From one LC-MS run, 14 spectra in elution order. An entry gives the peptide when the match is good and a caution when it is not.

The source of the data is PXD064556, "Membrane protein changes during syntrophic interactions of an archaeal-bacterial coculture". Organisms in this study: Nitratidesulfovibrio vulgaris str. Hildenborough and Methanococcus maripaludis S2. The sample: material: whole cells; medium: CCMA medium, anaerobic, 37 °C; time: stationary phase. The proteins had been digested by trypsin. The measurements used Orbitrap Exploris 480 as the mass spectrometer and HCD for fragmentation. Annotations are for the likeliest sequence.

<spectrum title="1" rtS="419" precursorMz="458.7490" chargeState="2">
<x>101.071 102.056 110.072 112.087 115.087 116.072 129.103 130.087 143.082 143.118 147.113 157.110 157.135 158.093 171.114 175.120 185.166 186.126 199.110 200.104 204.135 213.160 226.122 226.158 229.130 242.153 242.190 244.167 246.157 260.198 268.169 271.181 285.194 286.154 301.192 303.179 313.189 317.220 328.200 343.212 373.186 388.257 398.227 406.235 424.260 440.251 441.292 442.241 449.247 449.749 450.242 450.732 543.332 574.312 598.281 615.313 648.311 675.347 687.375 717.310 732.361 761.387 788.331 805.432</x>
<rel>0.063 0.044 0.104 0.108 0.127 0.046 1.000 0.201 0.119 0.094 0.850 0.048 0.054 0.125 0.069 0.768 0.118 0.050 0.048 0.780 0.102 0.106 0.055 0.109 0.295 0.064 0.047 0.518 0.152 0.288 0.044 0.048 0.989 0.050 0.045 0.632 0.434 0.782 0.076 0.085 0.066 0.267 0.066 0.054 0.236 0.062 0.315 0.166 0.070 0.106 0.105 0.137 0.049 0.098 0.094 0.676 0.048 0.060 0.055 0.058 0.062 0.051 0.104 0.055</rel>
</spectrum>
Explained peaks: none made
Peptide: unassigned

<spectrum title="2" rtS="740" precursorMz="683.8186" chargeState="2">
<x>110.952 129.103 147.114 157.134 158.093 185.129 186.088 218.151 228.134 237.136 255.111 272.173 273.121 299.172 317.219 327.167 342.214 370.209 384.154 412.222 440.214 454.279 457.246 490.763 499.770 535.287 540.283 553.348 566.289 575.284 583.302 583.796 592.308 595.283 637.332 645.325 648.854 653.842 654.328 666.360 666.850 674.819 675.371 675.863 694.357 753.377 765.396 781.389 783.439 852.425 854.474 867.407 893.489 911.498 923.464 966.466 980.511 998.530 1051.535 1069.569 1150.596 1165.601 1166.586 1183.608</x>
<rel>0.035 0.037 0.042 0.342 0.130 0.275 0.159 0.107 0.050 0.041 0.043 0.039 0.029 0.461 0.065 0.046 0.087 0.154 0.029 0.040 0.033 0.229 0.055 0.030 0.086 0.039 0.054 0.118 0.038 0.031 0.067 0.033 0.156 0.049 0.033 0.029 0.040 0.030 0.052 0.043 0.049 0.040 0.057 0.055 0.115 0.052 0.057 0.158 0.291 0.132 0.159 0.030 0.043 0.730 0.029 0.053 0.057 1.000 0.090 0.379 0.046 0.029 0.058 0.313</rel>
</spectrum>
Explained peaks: 129.103 = y1-H2O | 147.114 = y1 | 218.151 = y2 | 317.219 = y3 | 535.287 = y5 | 674.819 = parent-H2O++
Peptide: MTGENMPAMSVAK, probability 30%; or anything else, probability 70%
Further peaks fit a co-eluting peptide: ALNASGATEVHVAK (2+), giving 185.129 = b2 | 299.172 = b3 | 370.209 = b4 | 454.279 = y4 | 553.348 = y5 | 783.439 = y7 | 854.474 = y8 | 911.498 = y9 | 998.530 = y10 | 1069.569 = y11 | 1183.608 = y12

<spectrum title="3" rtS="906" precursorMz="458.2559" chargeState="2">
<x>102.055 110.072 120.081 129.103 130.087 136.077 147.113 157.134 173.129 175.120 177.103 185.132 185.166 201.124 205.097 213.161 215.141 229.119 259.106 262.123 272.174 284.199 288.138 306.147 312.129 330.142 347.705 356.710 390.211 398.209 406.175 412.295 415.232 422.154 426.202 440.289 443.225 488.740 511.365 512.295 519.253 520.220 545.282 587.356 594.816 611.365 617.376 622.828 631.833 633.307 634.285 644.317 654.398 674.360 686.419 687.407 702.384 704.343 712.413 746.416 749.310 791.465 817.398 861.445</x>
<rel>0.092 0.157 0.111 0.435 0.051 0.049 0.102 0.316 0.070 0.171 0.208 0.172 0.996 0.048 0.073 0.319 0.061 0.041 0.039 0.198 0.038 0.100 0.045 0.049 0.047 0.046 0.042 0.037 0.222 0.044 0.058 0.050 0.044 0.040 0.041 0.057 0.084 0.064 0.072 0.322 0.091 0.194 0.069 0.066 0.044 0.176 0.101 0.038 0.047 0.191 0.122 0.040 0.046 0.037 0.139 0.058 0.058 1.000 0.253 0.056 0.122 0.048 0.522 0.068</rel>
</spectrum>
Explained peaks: none made
Peptide: no reliable match

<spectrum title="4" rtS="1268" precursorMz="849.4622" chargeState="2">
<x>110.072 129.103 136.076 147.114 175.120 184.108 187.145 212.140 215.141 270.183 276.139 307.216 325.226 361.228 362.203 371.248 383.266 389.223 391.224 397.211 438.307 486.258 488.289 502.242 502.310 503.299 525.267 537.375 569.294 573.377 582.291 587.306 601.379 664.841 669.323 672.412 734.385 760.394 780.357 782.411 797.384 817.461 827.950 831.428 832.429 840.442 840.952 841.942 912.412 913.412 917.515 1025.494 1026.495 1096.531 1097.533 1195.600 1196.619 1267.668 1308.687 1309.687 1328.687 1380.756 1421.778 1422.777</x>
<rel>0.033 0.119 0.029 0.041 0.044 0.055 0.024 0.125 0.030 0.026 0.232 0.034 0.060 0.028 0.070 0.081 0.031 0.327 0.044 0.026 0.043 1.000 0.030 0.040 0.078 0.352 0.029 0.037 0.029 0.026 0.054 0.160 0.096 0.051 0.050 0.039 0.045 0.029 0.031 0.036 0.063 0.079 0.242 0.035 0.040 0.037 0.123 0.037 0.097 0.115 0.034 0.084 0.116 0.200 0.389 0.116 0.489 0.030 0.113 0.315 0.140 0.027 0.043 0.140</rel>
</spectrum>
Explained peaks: 129.103 = y1-H2O | 136.076 = immonium Y | 147.114 = y1 | 212.140 = b2-CH4SO | 276.139 = b2 | 325.226 = b3-CH4SO | 361.228 = a3 | 362.203 = y3 | 389.223 = b3 | 438.307 = b4-CH4SO | 502.310 = b4 | 525.267 = y4 | 537.375 = b5-CH4SO | 573.377 = a5 | 582.291 = y5 | 601.379 = b5 | 669.323 = y6 | 672.412 = b6 | 780.357 = y7-NH3 | 797.384 = y7 | 840.442 = parent-NH3++ | 912.412 = y8 | 913.412 = y8 iso1 | 1025.494 = y9 | 1026.495 = y9 iso1 | 1096.531 = y10 | 1097.533 = y10 iso1 | 1195.600 = y11 | 1308.687 = y12 | 1309.687 = y12 iso1 | 1421.778 = y13 | 1422.777 = y13 iso1
Peptide: M(+15.99)KILVAIDQSGYSQK as its M+1 isotope, probability 90%
Modifications: oxidation on M1
Chemical formula: C74H125N19O24S

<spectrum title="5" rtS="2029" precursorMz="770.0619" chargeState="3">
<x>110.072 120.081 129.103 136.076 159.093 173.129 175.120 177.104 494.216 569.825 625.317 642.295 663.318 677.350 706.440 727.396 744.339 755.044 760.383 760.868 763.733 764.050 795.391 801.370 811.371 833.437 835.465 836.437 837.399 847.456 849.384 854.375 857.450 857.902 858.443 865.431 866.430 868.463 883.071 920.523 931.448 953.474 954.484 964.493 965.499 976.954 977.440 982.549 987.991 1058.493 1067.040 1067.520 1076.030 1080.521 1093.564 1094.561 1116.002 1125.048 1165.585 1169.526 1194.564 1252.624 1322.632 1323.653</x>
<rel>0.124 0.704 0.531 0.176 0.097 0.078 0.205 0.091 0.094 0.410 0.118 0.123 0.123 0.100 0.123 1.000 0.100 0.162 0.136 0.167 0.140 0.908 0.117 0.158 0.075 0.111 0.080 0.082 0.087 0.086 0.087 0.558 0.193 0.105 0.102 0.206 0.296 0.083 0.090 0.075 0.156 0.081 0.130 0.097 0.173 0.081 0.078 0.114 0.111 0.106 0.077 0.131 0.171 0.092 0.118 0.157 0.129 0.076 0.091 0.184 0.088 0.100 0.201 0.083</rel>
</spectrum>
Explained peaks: none made
Peptide: no confident match

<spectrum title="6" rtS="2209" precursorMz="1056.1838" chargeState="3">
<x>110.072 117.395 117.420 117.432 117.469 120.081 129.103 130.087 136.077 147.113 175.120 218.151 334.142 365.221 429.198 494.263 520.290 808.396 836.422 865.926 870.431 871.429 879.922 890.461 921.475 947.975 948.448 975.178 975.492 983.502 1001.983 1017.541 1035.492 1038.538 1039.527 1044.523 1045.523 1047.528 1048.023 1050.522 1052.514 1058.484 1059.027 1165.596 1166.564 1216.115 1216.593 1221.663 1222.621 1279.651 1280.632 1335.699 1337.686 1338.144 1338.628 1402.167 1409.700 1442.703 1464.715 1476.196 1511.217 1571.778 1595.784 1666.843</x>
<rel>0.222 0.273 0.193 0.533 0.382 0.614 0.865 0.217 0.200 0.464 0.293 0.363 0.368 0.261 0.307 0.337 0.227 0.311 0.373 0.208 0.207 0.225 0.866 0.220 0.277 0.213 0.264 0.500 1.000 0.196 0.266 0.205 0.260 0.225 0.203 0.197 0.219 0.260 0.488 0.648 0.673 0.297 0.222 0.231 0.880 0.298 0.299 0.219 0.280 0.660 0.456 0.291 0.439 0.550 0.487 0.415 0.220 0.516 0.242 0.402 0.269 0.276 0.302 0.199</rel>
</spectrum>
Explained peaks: none made
Peptide: not identified

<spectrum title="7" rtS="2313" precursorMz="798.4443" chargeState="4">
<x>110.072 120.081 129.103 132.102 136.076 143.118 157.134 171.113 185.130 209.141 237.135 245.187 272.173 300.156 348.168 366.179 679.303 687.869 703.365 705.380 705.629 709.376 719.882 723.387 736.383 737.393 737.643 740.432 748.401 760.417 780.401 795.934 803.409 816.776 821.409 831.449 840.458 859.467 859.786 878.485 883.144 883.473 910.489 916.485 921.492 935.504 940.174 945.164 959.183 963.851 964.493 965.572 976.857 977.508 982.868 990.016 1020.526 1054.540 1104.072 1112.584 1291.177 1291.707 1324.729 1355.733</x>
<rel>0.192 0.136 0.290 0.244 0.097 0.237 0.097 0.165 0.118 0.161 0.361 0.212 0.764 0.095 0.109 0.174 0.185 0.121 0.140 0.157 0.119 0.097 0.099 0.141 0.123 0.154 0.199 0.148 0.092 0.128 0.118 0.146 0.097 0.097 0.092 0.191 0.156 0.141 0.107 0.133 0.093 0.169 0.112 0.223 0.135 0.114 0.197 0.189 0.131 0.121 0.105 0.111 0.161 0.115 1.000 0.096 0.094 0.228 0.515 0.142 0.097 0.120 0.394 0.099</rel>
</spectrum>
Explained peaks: none made
Peptide: no peptide assigned

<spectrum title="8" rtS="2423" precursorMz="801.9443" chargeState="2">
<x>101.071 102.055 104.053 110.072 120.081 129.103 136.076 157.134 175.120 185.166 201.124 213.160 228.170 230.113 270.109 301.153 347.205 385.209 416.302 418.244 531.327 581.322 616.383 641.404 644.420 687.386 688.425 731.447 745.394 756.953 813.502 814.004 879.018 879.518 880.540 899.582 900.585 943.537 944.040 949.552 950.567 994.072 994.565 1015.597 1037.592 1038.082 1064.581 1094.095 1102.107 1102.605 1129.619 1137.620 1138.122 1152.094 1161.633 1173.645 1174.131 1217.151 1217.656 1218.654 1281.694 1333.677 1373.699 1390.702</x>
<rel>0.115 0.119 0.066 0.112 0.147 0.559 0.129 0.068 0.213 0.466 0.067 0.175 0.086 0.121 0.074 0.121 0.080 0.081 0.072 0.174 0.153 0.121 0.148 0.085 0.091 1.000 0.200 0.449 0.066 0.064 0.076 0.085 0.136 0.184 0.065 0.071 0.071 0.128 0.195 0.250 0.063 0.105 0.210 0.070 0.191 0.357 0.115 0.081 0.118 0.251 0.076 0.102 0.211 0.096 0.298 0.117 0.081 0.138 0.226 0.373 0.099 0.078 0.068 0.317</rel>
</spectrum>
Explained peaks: 102.055 = immonium E | 120.081 = immonium F | 175.120 = y1
Peptide: K(+42.01)AEDGLERFLRAR, probability 40%; or anything else, probability 60%
Further peaks fit a co-eluting peptide: LVGDGPDFASLLATAR (2+), giving 213.160 = b2 | 347.205 = y3 | 385.209 = b4 | 418.244 = y4 | 531.327 = y5 | 949.552 = y9 | 1161.633 = y11 | 1218.654 = y12 | 1333.677 = y13 | 1390.702 = y14

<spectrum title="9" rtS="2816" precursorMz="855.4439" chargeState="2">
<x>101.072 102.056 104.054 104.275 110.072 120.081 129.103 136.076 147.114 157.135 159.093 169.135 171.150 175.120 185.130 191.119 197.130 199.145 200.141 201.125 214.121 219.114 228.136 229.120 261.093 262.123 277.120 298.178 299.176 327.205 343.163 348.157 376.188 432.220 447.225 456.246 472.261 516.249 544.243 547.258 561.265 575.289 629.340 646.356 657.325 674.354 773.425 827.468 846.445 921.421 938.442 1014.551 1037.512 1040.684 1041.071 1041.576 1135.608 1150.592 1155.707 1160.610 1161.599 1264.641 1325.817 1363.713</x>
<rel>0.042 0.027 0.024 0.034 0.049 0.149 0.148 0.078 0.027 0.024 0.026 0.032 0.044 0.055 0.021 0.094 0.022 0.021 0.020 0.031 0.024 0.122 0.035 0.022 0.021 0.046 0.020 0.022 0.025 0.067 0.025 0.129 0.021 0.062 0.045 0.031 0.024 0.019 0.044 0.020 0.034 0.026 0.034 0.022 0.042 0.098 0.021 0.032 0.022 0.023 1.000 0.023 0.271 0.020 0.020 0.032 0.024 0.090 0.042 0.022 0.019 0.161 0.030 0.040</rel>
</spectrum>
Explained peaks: none made
Peptide: unassigned

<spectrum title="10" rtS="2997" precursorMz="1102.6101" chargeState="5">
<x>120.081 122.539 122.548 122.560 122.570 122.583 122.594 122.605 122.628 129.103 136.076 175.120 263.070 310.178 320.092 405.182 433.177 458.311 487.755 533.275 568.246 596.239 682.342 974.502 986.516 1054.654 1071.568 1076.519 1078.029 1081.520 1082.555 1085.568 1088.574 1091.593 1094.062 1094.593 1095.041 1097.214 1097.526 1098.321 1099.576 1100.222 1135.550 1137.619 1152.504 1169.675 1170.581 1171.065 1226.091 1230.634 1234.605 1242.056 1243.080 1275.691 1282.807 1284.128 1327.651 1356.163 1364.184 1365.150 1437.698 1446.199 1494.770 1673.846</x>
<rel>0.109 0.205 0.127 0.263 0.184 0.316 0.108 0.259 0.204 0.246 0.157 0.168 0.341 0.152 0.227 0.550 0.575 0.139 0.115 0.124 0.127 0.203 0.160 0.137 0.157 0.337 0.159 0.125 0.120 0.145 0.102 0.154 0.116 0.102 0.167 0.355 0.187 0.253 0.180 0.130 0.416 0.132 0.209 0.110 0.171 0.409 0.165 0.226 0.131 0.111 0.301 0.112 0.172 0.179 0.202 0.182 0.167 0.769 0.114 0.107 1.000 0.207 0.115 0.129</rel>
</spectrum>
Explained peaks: none made
Peptide: no confident match

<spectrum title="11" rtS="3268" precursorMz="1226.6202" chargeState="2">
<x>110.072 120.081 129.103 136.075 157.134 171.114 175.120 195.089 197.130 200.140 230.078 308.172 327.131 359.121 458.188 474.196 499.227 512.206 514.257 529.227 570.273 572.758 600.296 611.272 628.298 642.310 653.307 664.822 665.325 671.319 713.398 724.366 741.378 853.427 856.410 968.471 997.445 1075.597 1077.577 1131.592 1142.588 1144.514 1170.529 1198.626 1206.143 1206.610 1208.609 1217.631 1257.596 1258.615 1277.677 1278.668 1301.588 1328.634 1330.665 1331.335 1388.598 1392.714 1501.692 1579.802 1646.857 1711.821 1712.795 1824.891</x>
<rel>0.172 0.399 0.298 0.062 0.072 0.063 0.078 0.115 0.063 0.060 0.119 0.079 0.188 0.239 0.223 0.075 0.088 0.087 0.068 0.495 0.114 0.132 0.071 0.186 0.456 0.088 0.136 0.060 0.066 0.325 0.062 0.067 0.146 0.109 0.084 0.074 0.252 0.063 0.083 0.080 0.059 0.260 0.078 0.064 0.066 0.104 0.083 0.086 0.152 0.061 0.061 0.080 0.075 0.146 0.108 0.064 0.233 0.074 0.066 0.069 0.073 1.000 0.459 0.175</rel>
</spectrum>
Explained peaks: none made
Peptide: not identified
Part of the spectrum fits: NDEVAVIPLLSMSDDELMAFSR (2+), giving 175.120 = y1 | 230.078 = b2 | 359.121 = b3 | 458.188 = b4 | 529.227 = b5 | 628.298 = b6 | 741.378 = b7 | 853.427 = y7 | 1824.891 = y16

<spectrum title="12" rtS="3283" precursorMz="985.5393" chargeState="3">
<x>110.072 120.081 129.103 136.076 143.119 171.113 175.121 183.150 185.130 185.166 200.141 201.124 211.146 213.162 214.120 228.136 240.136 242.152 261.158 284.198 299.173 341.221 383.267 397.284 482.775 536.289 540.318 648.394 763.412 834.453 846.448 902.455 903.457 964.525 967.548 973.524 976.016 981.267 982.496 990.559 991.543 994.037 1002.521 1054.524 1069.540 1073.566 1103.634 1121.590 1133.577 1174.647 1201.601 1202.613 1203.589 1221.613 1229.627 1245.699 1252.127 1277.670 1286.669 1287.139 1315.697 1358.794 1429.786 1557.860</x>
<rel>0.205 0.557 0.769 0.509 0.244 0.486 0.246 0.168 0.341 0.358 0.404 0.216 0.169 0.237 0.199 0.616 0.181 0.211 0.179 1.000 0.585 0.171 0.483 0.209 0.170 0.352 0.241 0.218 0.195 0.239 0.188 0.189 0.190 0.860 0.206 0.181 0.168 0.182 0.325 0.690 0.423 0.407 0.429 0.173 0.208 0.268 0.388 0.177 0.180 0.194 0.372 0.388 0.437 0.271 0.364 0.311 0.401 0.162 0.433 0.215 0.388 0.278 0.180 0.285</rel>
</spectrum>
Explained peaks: none made
Peptide: none found

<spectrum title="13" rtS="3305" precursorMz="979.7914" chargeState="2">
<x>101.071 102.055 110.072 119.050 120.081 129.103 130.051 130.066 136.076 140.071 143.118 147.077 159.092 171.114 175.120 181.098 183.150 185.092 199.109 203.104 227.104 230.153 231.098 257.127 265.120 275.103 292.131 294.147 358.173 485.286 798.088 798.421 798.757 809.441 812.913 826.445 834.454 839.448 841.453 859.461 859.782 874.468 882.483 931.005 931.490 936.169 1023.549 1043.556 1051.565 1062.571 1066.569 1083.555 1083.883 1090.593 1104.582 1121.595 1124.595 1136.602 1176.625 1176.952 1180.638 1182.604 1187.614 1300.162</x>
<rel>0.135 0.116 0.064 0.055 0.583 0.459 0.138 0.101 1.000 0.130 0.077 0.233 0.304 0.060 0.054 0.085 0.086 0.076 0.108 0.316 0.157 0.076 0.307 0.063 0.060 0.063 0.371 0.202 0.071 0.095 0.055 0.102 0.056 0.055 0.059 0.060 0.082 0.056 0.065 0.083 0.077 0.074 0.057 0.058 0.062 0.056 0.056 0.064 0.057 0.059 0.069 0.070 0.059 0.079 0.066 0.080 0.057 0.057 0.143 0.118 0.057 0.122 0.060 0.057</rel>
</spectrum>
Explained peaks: none made
Peptide: no confident match

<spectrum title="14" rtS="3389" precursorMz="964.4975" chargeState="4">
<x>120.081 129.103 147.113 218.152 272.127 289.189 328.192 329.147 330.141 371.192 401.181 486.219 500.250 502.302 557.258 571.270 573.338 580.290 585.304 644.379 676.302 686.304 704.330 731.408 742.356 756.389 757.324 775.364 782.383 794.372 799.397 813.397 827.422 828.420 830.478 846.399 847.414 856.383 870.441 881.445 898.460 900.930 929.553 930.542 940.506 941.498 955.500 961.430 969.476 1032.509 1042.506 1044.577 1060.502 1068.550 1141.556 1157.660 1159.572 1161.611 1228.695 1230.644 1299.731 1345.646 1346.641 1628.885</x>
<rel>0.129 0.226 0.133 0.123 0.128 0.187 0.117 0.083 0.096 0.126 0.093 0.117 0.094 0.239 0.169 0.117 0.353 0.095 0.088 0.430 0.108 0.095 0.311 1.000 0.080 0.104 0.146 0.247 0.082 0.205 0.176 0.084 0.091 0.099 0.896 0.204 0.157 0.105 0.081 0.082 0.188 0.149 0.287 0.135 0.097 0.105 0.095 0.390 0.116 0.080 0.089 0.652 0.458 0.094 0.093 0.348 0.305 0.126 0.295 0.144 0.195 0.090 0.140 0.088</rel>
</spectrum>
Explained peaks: none made
Peptide: unidentified